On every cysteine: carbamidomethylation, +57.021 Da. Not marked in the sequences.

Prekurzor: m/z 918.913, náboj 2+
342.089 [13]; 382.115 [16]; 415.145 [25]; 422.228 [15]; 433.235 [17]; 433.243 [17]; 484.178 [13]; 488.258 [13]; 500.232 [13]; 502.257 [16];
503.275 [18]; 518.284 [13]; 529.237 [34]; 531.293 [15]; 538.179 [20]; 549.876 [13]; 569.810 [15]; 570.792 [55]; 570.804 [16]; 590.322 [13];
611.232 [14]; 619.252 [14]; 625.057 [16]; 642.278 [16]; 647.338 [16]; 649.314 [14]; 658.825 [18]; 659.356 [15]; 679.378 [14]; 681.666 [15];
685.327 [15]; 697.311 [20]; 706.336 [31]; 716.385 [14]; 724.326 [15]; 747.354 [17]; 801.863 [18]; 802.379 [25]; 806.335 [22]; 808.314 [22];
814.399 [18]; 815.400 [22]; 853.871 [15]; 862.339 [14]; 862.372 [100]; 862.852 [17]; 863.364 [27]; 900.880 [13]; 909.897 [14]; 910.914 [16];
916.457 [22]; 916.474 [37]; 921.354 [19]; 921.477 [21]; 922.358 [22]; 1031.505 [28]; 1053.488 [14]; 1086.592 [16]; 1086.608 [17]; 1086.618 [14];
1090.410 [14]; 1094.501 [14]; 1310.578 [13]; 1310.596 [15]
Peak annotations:
433.243	y5
649.314	y7
706.336	y8
916.474	y10
1031.505	y11
862.372	y17++
806.335	b7
921.354	b8
502.257	y6-H2O
853.871	y17-NH3++
909.897	precursor-H2O++
415.145	PDSD internal
922.358	b8 M+1
Candidate peptides: {"LPDSDYDDPLGESTGAGK": "good"}
Mods: none | Formula: C77H117N19O33 | Calculated monoisotopic mass: 1835.8061 Da | Explained intensity: 29% | Neutral mass: 1835.811 Da | Residues whose order the peaks leave open: P2-D7, P9-L10, E12-S13, T14-K18

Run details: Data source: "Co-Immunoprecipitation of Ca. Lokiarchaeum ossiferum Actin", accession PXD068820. Derived from Candidatus Lokiarchaeum ossiferum. The sample: material: formaldehyde-crosslinked cell lysate; treatment: IgG beads (control); extract: immunoprecipitation, on-bead digest. Digested with trypsin. The measurements were made on timsTOF HT.